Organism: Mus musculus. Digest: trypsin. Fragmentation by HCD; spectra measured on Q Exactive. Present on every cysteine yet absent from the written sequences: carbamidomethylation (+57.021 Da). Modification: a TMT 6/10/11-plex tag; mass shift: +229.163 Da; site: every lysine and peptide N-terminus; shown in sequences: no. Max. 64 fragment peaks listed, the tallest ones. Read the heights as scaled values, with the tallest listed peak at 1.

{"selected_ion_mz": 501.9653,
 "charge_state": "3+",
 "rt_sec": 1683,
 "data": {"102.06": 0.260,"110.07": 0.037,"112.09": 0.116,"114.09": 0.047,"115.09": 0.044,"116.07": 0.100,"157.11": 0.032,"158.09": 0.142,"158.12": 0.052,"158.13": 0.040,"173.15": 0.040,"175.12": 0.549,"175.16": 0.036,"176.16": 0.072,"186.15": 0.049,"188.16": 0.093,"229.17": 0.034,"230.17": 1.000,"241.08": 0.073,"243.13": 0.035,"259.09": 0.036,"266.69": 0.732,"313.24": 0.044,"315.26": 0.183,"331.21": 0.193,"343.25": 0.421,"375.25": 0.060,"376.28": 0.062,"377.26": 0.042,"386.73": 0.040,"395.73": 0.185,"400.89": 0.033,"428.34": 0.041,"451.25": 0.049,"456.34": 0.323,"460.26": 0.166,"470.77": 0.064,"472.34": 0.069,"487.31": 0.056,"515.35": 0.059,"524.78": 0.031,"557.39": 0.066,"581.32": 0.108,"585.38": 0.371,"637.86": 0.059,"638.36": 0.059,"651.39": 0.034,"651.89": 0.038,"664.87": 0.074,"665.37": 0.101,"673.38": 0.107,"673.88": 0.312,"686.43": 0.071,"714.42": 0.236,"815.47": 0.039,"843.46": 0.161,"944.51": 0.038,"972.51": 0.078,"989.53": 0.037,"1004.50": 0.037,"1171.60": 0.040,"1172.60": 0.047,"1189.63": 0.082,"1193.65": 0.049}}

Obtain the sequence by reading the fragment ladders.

The precursor is at m/z 501.9653, its charge is 3+, and its neutral mass is 1502.874 Da.

Reading from the N-terminal end, the b series starts at a proton (1.007):
b1 343.25: +342.24 = L/I with the terminal +229.16
b2 456.34: +113.09 = L/I
b3 585.38: +129.04 = E
b4 714.42: +129.04 = E
b5 843.46: +129.04 = E
b6 972.51: +129.05 = E
From the last b ion to the whole peptide (MH+ - H2O): 513.36 = a gap consistent with K(+229.16) + R

Result: LLEEEE[513.36], incomplete where a mass is shown. I and L are not distinguished.

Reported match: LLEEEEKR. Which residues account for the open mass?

Gap 513.36 -> K[TMT6plex]R (513.359)
Calculated mass 1502.871 Da; observed 1502.874 Da.

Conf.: 99%
Labelled peaks: whole tag = 230.17; y2^2 = 266.69; y1 = 175.12; b1 = 343.25; b3 = 585.38; b2 = 456.34; immonium E = 102.06; b4 = 714.42; y3^2 = 331.21; y4^2 = 395.73; a1 = 315.26; y5^2 = 460.26; b5 = 843.46; y1-NH3 = 158.09; immonium R-NH3 = 112.09; y7^2 = 581.32; b6 = 972.51; int EE-H2O = 241.08; a4 = 686.43; a3 = 557.39; y2-NH3 = 515.35; int EK = 487.31; y5-H2O^2 = 451.25; a2 = 428.34; y4-H2O^2 = 386.73; a5 = 815.47; a6 = 944.51; int EE = 259.09; int LE = 243.13; y1-H2O = 157.11; y6^2 = 524.78